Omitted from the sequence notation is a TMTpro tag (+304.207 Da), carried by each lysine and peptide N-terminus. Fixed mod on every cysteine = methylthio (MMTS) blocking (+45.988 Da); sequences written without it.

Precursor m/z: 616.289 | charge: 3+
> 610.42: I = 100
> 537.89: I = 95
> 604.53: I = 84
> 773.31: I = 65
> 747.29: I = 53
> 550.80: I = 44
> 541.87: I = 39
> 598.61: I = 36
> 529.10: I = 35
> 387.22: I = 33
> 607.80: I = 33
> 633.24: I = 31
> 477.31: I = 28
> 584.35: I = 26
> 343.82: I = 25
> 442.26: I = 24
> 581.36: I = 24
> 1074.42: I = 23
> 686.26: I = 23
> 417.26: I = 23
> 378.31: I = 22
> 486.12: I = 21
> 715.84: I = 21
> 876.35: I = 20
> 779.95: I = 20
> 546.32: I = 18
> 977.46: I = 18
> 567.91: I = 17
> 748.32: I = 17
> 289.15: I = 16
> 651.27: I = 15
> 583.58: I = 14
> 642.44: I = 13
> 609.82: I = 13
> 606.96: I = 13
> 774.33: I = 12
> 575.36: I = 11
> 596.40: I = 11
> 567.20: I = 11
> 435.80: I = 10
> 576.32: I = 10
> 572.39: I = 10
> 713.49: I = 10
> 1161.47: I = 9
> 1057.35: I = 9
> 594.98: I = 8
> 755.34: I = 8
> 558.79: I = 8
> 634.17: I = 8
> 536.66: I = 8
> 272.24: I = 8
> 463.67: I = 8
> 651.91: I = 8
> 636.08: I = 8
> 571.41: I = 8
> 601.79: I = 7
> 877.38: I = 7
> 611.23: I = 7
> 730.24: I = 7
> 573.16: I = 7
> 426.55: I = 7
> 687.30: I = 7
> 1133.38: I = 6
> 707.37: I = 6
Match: HEDSPTENSEQGGR - 99%
Mods: only the fixed ones
Matched intensity: 67%
Protein: Apoptosis-stimulating of p53 protein 1 (PPP1R13B, Q96KQ4)
Location: 82-95
Protein's organism: Homo sapiens
Observed mass: 1845.845 Da
What each peak is: 289.15: y3 | 417.26: y4 | 546.32: y5 | 633.24: y6 | 747.29: y7 | 876.35: y8 | 977.46: y9 | 1074.42: y10 | 537.89: y10++ | 1161.47: y11 | 581.36: y11++ | 442.26: b1 | 571.41: b2 | 686.26: b3 | 343.82: b3++ | 773.31: b4 | 387.22: b4++ | 435.80: b5++ | 486.12: b6++ | 550.80: b7++ | 607.80: b8++ | 651.27: b9++ | 715.84: b10++ | 779.95: b11++ | 730.24: y7-NH3 | 572.39: y11-H2O++ | 755.34: b4-H2O | 541.87: b7-H2O++ | 642.44: b9-H2O++ | 610.42: p-H2O+++ | 634.17: y6 isotope | 687.30: b3 isotope | 748.32: y7 isotope | 774.33: b4 isotope | 877.38: y8 isotope

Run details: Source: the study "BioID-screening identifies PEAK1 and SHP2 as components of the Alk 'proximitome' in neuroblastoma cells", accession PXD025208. The biological material was derived from Homo sapiens. Streptavidin pull-down of biotinylated proteins, on-bead LysC/trypsin digestion, TMTpro 16-plex labelling, high-pH reversed-phase fractionation into 5 fractions; nanoLC C18 on Orbitrap Fusion Lumos, SPS-MS3 reporter quantitation. The sample: strain: neuroblastoma cell line expressing inducible ALK-BirA*; material: cells; extract: streptavidin pull-down of biotinylated proteins. The protein sample was treated with trypsin for digestion. The instrument in this experiment was Orbitrap Fusion Lumos; ions were fragmented by CID. Low-resolution MS/MS; allow 0.5 m/z on fragment masses.